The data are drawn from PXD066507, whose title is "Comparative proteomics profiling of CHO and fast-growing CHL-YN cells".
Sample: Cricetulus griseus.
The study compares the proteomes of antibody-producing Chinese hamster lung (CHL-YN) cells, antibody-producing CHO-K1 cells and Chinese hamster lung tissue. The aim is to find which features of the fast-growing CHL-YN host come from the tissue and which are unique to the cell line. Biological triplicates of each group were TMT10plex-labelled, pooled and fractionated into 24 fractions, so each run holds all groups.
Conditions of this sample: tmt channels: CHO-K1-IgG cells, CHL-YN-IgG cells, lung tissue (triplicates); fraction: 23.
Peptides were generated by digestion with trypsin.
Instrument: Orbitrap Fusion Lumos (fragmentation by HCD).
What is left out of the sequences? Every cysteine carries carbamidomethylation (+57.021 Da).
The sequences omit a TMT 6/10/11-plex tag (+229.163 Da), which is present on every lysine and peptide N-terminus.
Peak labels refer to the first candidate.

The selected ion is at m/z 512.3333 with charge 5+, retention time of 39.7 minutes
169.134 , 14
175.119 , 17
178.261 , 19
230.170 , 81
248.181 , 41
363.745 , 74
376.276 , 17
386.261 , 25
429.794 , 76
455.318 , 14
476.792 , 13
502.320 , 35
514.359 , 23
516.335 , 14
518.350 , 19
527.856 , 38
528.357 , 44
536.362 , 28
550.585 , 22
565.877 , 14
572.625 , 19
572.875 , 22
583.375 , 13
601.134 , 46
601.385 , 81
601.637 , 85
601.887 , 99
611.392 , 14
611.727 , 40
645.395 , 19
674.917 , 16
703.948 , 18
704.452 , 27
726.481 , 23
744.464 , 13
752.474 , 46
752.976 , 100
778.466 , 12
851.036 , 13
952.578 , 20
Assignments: whole tag at 230.170, b4 2+ at 429.794, y4 2+ at 363.745, y9 2+ at 752.474, b6 2+ iso1 at 528.357, b6 2+ at 527.856, y8 2+ iso1 at 704.452, y4 at 726.481, y6 at 952.578, y8 2+ at 703.948, y1 at 175.119, int(SAK) at 516.335, b11 3+ at 611.392, y6 2+ at 476.792, int(PPKPE) at 778.466
Candidate sequences:
1. LSAKPVPPKPEPKPR	0.90
Modifications: only the fixed ones
Molecular formula: C108[13C]16H209N25[15N]4O27
Calculated mass: 2556.6291 Da
Backbone bonds with an ion: 6 of 14
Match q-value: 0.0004
Measured neutral mass: 2556.630 Da
Order not fixed by the main ion series: L1-K4, P5-V6, P8-K9, P10-E11, P12-P14